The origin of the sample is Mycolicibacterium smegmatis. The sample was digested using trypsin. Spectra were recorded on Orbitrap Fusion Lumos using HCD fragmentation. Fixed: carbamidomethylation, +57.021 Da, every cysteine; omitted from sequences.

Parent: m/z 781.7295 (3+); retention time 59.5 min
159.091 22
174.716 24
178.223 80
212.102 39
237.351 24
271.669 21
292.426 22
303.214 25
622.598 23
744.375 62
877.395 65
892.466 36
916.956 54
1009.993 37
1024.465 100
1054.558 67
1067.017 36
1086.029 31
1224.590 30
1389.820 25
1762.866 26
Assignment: IPNWGPINLNTVFSDQDERK (confidence 0.90)
Error: +0.5 ppm
Explained intensity: 52%
Backbone bonds with an ion: 8 of 19
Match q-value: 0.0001
Taxon: Mycolicibacterium smegmatis
Measured neutral mass: 2342.167 Da
Order not fixed by the main ion series: I1-P2, G5-N8, L9-N10, T11-V12, S14-E18, R19-K20
Fragment assignments: imm W at 159.091, int PN at 212.102, y2 at 303.214, y7 at 877.395, b8 at 892.466, y16^2 at 916.956, y17^2 at 1009.993, y8 at 1024.465, y18^2 at 1067.017, y10 at 1224.590